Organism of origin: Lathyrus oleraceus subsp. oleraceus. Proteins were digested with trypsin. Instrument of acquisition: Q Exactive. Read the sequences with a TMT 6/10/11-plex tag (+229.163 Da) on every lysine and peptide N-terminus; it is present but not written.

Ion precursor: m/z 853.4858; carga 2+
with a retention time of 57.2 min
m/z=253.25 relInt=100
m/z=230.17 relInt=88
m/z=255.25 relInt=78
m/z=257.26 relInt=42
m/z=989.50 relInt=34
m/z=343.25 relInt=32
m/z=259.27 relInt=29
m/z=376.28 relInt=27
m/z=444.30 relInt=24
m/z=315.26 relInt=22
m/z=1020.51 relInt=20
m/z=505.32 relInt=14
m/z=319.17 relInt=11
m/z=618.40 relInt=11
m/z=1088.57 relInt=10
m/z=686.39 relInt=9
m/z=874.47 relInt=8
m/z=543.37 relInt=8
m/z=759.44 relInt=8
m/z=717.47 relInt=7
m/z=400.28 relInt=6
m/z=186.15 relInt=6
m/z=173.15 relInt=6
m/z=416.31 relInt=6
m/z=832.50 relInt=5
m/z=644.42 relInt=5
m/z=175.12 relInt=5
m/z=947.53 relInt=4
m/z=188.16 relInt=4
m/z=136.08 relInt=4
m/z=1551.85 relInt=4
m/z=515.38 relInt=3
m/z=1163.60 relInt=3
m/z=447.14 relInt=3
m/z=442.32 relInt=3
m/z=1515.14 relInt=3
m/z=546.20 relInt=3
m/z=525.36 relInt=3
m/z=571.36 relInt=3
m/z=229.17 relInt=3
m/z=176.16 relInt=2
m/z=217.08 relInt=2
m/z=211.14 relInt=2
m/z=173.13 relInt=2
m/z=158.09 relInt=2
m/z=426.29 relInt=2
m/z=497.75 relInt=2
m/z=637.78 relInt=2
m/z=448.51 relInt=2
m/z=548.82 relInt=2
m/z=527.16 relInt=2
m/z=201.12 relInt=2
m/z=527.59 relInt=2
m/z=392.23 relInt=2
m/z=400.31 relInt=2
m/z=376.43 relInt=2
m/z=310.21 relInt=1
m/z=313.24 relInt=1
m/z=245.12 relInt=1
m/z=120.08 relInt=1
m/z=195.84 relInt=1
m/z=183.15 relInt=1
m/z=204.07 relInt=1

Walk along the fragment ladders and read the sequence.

Neutral mass 1704.957 Da (precursor m/z 853.4858, 2+).

y series, reading in from the C-terminus, initial value water plus a proton (19.018):
y1 376.28: +357.26 = K(+229.16)
y2 505.32: +129.04 = E
y3 618.40: +113.08 = L/I
y4 717.47: +99.07 = V
y5 832.50: +115.03 = D
y6 947.53: +115.03 = D
y8 1163.60: +216.07 = a mass that would fit D + T, or E + S
What remains between the final y ion and the whole peptide (MH+)? 542.36 = a stretch of undetermined residues

The b ladder begins at 1.007 (a proton) and is read from the N-terminus:
b1 343.25: +342.24 = L/I with the terminal +229.16
b2 444.30: +101.05 = T
b3 543.37: +99.07 = V
b4 644.42: +101.05 = T
b5 759.44: +115.02 = D
b6 874.47: +115.03 = D
b7 989.50: +115.03 = D
b8 1088.57: +99.07 = V
What remains between the final b ion and the whole peptide (MH+, less water)? 599.38 = a stretch of undetermined residues

It matches LTVTDDDVIEK, which is 1704.955 Da by calculation. The ladders do not distinguish L from I.

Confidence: 99%
Peak labels:
| m/z | ion |
|---|---|
| 230.17 | tag ion |
| 315.26 | a1 |
| 343.25 | b1 |
| 376.28 | y1 |
| 416.31 | a2 |
| 426.29 | b2-H2O |
| 444.30 | b2 |
| 447.14 | internal TDDD |
| 505.32 | y2 |
| 515.38 | a3 |
| 525.36 | b3-H2O |
| 543.37 | b3 |
| 618.40 | y3 |
| 644.42 | b4 |
| 717.47 | y4 |
| 759.44 | b5 |
| 832.50 | y5 |
| 874.47 | b6 |
| 947.53 | y6 |
| 989.50 | b7 |
| 1088.57 | b8 |
| 1163.60 | y8 |